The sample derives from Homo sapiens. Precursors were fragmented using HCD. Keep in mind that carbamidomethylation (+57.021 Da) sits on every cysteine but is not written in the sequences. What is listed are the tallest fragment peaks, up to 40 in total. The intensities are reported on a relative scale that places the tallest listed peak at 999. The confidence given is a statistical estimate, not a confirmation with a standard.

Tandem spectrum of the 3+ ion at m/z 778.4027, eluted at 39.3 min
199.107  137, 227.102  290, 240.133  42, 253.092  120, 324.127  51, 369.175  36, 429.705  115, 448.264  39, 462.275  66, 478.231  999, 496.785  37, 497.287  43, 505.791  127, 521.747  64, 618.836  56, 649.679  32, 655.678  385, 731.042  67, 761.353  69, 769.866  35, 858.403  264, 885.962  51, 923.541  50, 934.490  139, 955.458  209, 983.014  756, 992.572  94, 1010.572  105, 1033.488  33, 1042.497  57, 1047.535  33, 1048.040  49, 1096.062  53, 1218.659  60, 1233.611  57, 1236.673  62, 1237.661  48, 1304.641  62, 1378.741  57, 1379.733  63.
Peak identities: y9 at 761.353; y10 +P at 858.403; y10^2+ at 429.705; y11 +P at 955.458; y11^2+ at 478.231; y12^2+ +S at 521.747; y19^2+ at 885.962; y20^2+ +P at 934.490; y21^2+ +P at 983.014; y22^2+ +E at 1047.535; y23^2+ +P at 1096.062; y23^3+ at 731.042; b3 +AAP at 240.133; b4 +E at 369.175; b14 at 1378.741; PE-CO internal at 199.107; PE internal at 227.102; PPPR internal at 448.264; y22^2+ M+1 at 1048.040; b14 M+1 at 1379.733
Candidate: AAPEPPPRPPPALSPPGSGPGSGSR
Match confidence: 90%
Also possible: none
Modified residues: none
Chemical formula: C102H161N31O32
Calculated monoisotopic mass: 2332.1924 Da
Matched intensity: 69%
Protein match: Tetratricopeptide repeat protein 9B (TTC9B, Q8N6N2)
Residues: 14-38
Precursor neutral mass: 2332.186 Da
Order taken from the database: P7-L13, G17-R25